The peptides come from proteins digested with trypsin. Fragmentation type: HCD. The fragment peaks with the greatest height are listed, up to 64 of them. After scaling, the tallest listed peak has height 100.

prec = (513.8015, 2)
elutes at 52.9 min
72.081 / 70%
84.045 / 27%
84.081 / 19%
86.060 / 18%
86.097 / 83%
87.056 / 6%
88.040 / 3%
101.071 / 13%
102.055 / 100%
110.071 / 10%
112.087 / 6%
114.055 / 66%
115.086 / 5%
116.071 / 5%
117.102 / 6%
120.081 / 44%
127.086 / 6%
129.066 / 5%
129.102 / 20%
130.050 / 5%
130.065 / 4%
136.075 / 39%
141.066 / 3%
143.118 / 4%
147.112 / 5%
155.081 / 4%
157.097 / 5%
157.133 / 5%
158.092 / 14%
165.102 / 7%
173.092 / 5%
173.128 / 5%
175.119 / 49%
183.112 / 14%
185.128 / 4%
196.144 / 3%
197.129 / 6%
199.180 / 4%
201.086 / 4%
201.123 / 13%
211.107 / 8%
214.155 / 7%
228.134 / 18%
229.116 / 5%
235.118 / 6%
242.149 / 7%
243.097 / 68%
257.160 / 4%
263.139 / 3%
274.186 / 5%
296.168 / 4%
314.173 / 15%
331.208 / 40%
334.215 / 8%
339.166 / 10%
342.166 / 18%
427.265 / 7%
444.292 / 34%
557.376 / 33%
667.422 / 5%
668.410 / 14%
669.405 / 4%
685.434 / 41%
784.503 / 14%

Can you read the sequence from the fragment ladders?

A precursor at m/z 513.8015 with charge 2+ means a neutral mass of 1025.588 Da.

Take water plus a proton (19.018) as the start and read the y series from the C-terminus:
y1 175.119: +156.101 = R
y2 274.186: +99.067 = V
y3 331.208: +57.022 = G
y4 444.292: +113.084 = L/I
y5 557.376: +113.084 = L/I
y6 685.434: +128.058 = Q
y7 784.503: +99.069 = V
The last y ion falls 242.09 short of MH+, which corresponds to a gap, perhaps N + Q

Start at 1.007 (a proton) and follow the b series from the N-terminus:
b1 114.055: +113.048 = A with the terminal +42.01
b2 243.097: +129.042 = E
b3 342.166: +99.069 = V

Answer: the peptide is [Acetyl]-AEVQLLGVR, with calculated mass 1025.587 Da. The steps do not tell L from I, so the letters chosen there are not shown by the ladders.

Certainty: 99%
Annotated peaks:
ion	m/z
imm(V)	72.081
imm(E-H2O)	84.045
a1	86.060
imm(L/I)	86.097
imm(Q)	101.071
imm(E)	102.055
imm(R-NH3)	112.087
b1	114.055
int. GV-CO	129.102
int. GV	157.097
y1-NH3	158.092
y1	175.119
int. EV-CO	201.123
int. EV-H2O	211.107
int. QL-CO	214.155
int. VQ	228.134
int. EV	229.116
int. QL	242.149
b2	243.097
y2-NH3	257.160
y2	274.186
a3	314.173
y3	331.208
b3	342.166
y4-NH3	427.265
y4	444.292
y5	557.376
y6-NH3	668.410
y6	685.434
y7	784.503